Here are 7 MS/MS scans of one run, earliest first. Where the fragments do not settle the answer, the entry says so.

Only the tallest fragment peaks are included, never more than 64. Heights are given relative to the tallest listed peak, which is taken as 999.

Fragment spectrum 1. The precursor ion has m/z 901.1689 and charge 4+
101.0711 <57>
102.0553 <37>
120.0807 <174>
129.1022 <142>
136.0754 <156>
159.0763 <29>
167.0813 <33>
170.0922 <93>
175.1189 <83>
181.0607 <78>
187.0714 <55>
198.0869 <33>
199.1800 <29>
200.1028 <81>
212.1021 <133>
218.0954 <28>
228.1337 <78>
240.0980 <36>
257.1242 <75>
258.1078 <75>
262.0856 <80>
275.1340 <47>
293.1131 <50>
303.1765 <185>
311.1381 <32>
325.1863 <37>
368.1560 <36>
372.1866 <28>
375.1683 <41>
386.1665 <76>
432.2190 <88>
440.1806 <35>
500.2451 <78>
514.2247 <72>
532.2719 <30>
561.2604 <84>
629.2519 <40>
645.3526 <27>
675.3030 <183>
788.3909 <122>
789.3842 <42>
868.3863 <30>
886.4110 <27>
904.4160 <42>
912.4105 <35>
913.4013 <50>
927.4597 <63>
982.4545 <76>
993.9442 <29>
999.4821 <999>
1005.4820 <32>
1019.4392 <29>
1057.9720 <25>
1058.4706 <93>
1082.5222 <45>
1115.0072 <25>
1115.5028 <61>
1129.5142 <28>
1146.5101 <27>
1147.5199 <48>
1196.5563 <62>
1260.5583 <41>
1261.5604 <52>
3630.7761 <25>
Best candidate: ADAQQN[+0.9840]KFN[+0.9840]KDQQSAFYEILNM[+15.9949]PNLNEEQR (fairly high, 90%)
Protein: Immunoglobulin G-binding protein A (spa, P38507)
Annotated peaks: 999.4821 = y8 | 303.1765 = y2 | 675.3030 = y5 | 120.0807 = Imm-F | 136.0754 = Imm-Y | 212.1021 = internal PN | 788.3909 = y6 | 1058.4706 = b18++ | 432.2190 = y3 | 561.2604 = y4 | 175.1189 = y1 | 200.1028 = internal AQ | 262.0856 = internal NM[+15.9949] | 228.1337 = internal LN | 500.2451 = y8++ | 386.1665 = b4 | 982.4545 = y8-NH3 | 257.1242 = internal QQ | 258.1078 = b3 | 514.2247 = b5 | 1196.5563 = y10-CH4SO | 1115.5028 = b19++ iso1 | 101.0711 = Imm-Q | 187.0714 = b2 | 1261.5604 = y10 iso1 | 293.1131 = internal YE | 1082.5222 = y9-CH4SO | 904.4160 = b8 | 1260.5583 = y10 | 375.1683 = internal LNM[+15.9949] | 629.2519 = b6 | 102.0553 = Imm-E | 325.1863 = internal PNL | 240.0980 = b3-H2O | 368.1560 = b4-H2O | 440.1806 = internal FYE | 912.4105 = b16++ | 311.1381 = internal FY | 868.3863 = b22+++ | 159.0763 = a2 | 1019.4392 = b9 | 993.9442 = b17++ | 372.1866 = internal QN[+0.9840]K | 1129.5142 = b10-H2O | 1146.5101 = y9 | 886.4110 = b8-H2O | 1115.0072 = b19++

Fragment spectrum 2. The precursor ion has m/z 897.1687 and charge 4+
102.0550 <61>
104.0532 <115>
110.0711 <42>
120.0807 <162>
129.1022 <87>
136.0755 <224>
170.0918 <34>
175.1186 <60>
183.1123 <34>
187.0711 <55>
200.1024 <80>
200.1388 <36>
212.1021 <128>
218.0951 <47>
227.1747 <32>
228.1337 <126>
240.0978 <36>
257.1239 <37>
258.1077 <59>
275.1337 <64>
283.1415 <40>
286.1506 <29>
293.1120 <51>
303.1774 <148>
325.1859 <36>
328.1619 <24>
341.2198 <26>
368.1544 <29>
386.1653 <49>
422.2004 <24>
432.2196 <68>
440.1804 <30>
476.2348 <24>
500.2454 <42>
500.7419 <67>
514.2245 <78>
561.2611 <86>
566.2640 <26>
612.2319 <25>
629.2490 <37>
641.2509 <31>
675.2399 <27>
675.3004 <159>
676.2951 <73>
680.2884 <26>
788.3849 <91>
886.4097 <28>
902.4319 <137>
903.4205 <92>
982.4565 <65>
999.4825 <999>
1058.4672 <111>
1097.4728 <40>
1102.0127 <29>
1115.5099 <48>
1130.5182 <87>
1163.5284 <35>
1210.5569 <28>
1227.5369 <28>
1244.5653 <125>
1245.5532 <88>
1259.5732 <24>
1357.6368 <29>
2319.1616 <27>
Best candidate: ADAQQN[+0.9840]KFN[+0.9840]KDQQSAFYEILNMPNLNEEQR (low, 45%) / ADAQQN[+0.9840]KFNKDQQ[+0.9840]SAFYEILNMPNLNEEQR (very low, 25%) / ADAQQN[+0.9840]KFNKDQ[+0.9840]QSAFYEILNMPNLNEEQR (very low, 20%)
These differ only in where the modification sits.
Protein: Immunoglobulin G-binding protein A (spa, P38507)
Annotated peaks for the leading candidate: 999.4825 = y8 | 136.0755 = Imm-Y | 120.0807 = Imm-F | 675.3004 = y5 | 303.1774 = y2 | 902.4319 = y7 | 212.1021 = internal PN | 228.1337 = internal LN | 1244.5653 = y10 | 104.0532 = Imm-M | 1058.4672 = b18++ | 788.3849 = y6 | 1130.5182 = y9 | 561.2611 = y4 | 200.1024 = internal AQ | 514.2245 = b5 | 432.2196 = y3 | 982.4565 = y8-NH3 | 102.0550 = Imm-E | 175.1186 = y1 | 258.1077 = b3 | 187.0711 = b2 | 293.1120 = internal YE | 386.1653 = b4 | 500.2454 = y8++ | 257.1239 = internal QQ | 629.2490 = b6 | 200.1388 = internal LN-CO | 240.0978 = b3-H2O | 325.1859 = internal PNL | 227.1747 = internal IL | 440.1804 = internal FYE | 1357.6368 = y11 | 368.1544 = b4-H2O | 286.1506 = y2-NH3 | 1227.5369 = y10-NH3 | 886.4097 = b8-H2O | 341.2198 = internal ILN | 328.1619 = internal AQQ

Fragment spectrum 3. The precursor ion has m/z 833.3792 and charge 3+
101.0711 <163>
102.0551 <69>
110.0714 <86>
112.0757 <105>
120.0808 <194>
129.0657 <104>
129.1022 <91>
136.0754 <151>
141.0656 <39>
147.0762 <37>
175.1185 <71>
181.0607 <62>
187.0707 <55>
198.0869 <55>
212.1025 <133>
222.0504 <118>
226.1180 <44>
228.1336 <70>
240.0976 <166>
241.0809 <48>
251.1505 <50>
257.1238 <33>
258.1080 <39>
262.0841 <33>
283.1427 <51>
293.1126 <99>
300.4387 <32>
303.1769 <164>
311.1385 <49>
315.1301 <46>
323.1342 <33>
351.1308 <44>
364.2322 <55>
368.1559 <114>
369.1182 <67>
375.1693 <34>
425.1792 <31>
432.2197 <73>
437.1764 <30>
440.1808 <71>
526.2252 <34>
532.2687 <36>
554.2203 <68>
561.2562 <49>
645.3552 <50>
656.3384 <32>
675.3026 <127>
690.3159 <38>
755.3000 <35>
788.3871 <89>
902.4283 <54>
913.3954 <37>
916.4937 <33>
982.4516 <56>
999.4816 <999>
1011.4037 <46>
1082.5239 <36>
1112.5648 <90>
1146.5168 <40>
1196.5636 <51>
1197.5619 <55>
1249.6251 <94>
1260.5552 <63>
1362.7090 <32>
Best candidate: EQQN[+0.9840]AFYEILNM[+15.9949]PNLNEEQR isolated at M+1 (fairly high, 90%)
Protein: Immunoglobulin G-binding protein A (spa, P38507)
Annotated peaks: 999.4816 = y8 | 120.0808 = Imm-F | 240.0976 = b2-H2O | 303.1769 = y2 | 101.0711 = Imm-Q | 136.0754 = Imm-Y | 212.1025 = internal PN | 675.3026 = y5 | 368.1559 = b3-H2O | 293.1126 = internal YE | 788.3871 = y6 | 432.2197 = y3 | 175.1185 = y1 | 440.1808 = internal FYE | 228.1336 = internal LN | 102.0551 = a1 | 554.2203 = b5-H2O | 1260.5552 = y10 | 982.4516 = y8-NH3 | 1197.5619 = y10-CH4SO iso1 | 187.0707 = internal N[+0.9840]A | 902.4283 = y7 | 1196.5636 = y10-CH4SO | 283.1427 = internal FY-CO | 311.1385 = internal FY | 561.2562 = y4 | 241.0809 = b2-NH3 | 315.1301 = internal QN[+0.9840]A | 1011.4037 = b8 | 1146.5168 = y9 | 258.1080 = b2 | 1082.5239 = y9-CH4SO | 375.1693 = internal LNM[+15.9949] | 262.0841 = internal NM[+15.9949] | 257.1238 = internal QQ

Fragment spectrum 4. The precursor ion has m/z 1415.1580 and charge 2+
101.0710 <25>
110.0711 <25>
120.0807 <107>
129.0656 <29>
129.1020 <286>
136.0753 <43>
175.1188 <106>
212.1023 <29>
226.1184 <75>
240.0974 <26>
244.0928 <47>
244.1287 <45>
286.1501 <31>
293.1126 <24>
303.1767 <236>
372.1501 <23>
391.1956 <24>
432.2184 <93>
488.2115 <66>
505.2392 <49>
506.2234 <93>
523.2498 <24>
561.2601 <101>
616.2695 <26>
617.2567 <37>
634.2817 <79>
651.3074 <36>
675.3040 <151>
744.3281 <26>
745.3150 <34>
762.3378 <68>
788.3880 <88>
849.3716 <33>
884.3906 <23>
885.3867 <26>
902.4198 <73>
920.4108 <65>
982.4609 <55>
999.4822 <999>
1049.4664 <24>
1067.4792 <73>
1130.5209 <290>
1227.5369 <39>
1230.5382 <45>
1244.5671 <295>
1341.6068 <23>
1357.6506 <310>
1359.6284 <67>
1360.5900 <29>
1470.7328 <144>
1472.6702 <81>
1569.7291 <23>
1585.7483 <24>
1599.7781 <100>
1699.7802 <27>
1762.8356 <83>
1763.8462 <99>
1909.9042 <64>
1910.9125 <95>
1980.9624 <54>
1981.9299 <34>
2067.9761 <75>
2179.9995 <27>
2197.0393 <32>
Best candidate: FN[+0.9840]KDQQSAFYEILNMPNLNEEQR (fairly high, 95%)
Protein: Immunoglobulin G-binding protein A (spa, P38507)
Annotated peaks: 999.4822 = y8 | 1357.6506 = y11 | 1244.5671 = y10 | 1130.5209 = y9 | 303.1767 = y2 | 675.3040 = y5 | 1470.7328 = y12 | 120.0807 = Imm-F | 175.1188 = y1 | 561.2601 = y4 | 1599.7781 = y13 | 1763.8462 = y14 iso1 | 1910.9125 = y15 iso1 | 506.2234 = b4 | 432.2184 = y3 | 788.3880 = y6 | 1762.8356 = y14 | 1472.6702 = b12 | 634.2817 = b5 | 2067.9761 = y17 | 1067.4792 = b9 | 762.3378 = b6 | 488.2115 = b4-H2O | 920.4108 = b8 | 1909.9042 = y15 | 982.4609 = y8-NH3 | 244.0928 = internal DQ | 1230.5382 = b10 | 244.1287 = internal N[+0.9840]K | 136.0753 = Imm-Y | 1227.5369 = y10-NH3 | 617.2567 = b5-NH3 | 745.3150 = b6-NH3 | 849.3716 = b7 | 286.1501 = y2-NH3 | 212.1023 = internal PN | 1699.7802 = b14 | 744.3281 = b6-H2O | 616.2695 = b5-H2O | 101.0710 = Imm-Q | 1049.4664 = b9-H2O | 391.1956 = b3 | 1585.7483 = b13 | 293.1126 = internal YE | 372.1501 = internal DQQ

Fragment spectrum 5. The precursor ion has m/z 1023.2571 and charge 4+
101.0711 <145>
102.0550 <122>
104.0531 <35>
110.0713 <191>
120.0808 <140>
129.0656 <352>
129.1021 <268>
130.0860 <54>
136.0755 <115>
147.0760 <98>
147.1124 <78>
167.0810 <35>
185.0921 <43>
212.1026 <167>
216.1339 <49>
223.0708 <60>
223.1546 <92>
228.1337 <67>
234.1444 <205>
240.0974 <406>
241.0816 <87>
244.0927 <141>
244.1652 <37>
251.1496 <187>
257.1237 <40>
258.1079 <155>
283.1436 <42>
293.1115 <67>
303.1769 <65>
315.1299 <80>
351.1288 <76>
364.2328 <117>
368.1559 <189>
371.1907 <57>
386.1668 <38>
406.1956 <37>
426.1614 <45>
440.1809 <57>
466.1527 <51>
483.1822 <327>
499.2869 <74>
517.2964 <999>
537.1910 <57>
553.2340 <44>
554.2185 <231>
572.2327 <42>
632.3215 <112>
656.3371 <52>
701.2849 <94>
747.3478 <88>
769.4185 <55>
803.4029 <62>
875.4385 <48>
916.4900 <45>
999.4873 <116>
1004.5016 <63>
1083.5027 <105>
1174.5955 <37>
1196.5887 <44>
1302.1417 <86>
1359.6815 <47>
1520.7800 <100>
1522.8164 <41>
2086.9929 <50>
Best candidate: EQQN[+0.9840]AFYEILHLPNLTEEQRN[+0.9840]GFIQSLKDDPSVSK (medium, 75%)
Annotated peaks: 517.2964 = y5 | 240.0974 = b2-H2O | 483.1822 = b4-H2O | 129.1021 = y1-H2O | 554.2185 = b5-H2O | 234.1444 = y2 | 110.0713 = Imm-H | 368.1559 = b3-H2O | 251.1496 = internal LH | 212.1026 = internal PN | 258.1079 = b2 | 101.0711 = Imm-Q | 244.0927 = internal QN[+0.9840] | 120.0808 = Imm-F | 102.0550 = a1 | 364.2328 = internal ILH | 136.0755 = Imm-Y | 632.3215 = y6 | 1520.7800 = y14 | 701.2849 = b6-H2O | 223.1546 = internal LH-CO | 747.3478 = y7 | 241.0816 = b2-NH3 | 1302.1417 = y23++ | 315.1299 = internal QN[+0.9840]A | 147.1124 = y1 | 499.2869 = y5-H2O | 228.1337 = internal NL | 293.1115 = internal YE | 440.1809 = internal FYE | 371.1907 = internal PSVS | 130.0860 = y1-NH3 | 216.1339 = y2-H2O | 875.4385 = y8 | 1196.5887 = y21++ | 185.0921 = internal PS | 572.2327 = b5 | 257.1237 = internal QQ | 386.1668 = b3 | 406.1956 = internal YEI | 167.0810 = internal PS-H2O

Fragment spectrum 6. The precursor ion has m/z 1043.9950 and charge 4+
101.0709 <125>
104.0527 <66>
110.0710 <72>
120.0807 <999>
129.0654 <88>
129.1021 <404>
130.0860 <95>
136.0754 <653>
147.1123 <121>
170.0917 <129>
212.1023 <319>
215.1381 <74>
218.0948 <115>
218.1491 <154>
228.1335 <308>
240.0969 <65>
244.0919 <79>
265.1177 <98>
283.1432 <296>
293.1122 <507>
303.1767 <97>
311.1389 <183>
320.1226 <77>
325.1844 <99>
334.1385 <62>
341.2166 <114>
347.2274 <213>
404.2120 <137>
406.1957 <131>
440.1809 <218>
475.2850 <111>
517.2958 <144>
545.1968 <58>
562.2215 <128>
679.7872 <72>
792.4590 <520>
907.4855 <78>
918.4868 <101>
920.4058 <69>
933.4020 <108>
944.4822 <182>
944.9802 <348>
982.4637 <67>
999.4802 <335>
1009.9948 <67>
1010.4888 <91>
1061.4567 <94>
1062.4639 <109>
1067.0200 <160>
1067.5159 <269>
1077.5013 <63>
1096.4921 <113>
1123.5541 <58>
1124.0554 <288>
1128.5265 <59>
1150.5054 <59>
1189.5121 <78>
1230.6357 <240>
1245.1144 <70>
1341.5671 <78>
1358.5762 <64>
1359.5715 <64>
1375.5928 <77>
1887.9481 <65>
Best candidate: ADNNFNKEQQNAFYEILN[+0.9840]MPNLNEEQRN[+0.9840]GFIQSLK (low, 40%) / ADNNFNKEQQN[+0.9840]AFYEILNMPNLNEEQRN[+0.9840]GFIQSLK (very low, 20%) / ADNNFNKEQQNAFYEILNMPNLNEEQRN[+0.9840]GFIQSLK isolated at M+1 (very low, 5%) / ADNNFNKEQQNAFYEILNMPN[+0.9840]LNEEQRN[+0.9840]GFIQSLK (very low, 5%)
Annotated peaks for the leading candidate: 120.0807 = Imm-F | 136.0754 = Imm-Y | 792.4590 = y7 | 293.1122 = internal YE | 129.1021 = y1-H2O | 944.9802 = y16++ iso1 | 212.1023 = internal PN | 228.1335 = internal NL | 283.1432 = internal FY-CO | 1124.0554 = y19++ | 1067.5159 = y18++ | 440.1809 = internal FYE | 347.2274 = y3 | 311.1389 = internal FY | 944.4822 = y16++ | 406.1957 = internal YEI | 562.2215 = b5 | 101.0709 = Imm-Q | 147.1123 = y1 | 475.2850 = y4 | 1062.4639 = b9 iso1 | 933.4020 = b8 | 325.1844 = internal PNL | 265.1177 = internal YE-CO | 130.0860 = y1-NH3 | 1061.4567 = b9 | 1010.4888 = y17++ iso1 | 244.0919 = internal NE | 1189.5121 = b10 | 907.4855 = y8 | 320.1226 = internal N[+0.9840]GF | 1245.1144 = y21++ | 1009.9948 = y17++ | 104.0527 = Imm-M | 1887.9481 = y16 | 545.1968 = b5-NH3

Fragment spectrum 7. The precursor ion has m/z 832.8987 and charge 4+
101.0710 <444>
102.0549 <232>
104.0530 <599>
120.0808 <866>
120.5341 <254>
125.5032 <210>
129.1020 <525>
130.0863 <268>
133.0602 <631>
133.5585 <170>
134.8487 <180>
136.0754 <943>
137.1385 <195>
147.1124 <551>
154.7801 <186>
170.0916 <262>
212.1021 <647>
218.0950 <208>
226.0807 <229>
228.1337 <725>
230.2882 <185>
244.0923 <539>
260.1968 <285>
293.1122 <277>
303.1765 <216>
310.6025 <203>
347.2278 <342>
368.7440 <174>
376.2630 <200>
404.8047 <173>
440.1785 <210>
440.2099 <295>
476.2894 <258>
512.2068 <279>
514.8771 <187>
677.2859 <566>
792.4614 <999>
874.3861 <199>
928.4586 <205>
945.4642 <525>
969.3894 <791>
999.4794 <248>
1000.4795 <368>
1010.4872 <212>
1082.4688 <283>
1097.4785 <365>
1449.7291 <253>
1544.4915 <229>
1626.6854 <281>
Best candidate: DQQSAFYEILNMPNLN[+0.9840]EEQRN[+0.9840]GFIQSLK (very low, 35%) / DQQSAFYEILNMPN[+0.9840]LNEEQRN[+0.9840]GFIQSLK (very low, 35%)
These differ only in where the modification sits.
Annotated peaks for the leading candidate: 792.4614 = y7 | 136.0754 = Imm-Y | 120.0808 = Imm-F | 969.3894 = b8 | 228.1337 = internal LN | 212.1021 = internal PN | 104.0530 = Imm-M | 677.2859 = b6 | 147.1124 = y1 | 244.0923 = b2 | 129.1020 = y1-H2O | 101.0710 = Imm-Q | 347.2278 = y3 | 440.2099 = internal PNLN[+0.9840] | 260.1968 = y2 | 1082.4688 = b9 | 512.2068 = b5-H2O | 293.1122 = internal YE | 130.0863 = y1-NH3 | 1449.7291 = y12 | 102.0549 = Imm-E | 226.0807 = b2-H2O | 1010.4872 = y17++ | 440.1785 = internal FYE

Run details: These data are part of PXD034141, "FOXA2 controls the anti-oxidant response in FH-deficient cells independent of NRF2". The sample is from Mus musculus. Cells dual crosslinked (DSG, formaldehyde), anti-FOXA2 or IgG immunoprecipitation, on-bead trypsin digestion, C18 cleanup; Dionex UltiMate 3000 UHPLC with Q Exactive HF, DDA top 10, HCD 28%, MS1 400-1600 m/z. Sample details: strain: Fh1fl/fl cell line; material: cells; genotype: wild type (Fh1 floxed); time: 48 hours culture; extract: RIME immunoprecipitation, on-bead tryptic digest. Enzyme used for proteolysis: trypsin. Acquired on Q Exactive HF with HCD.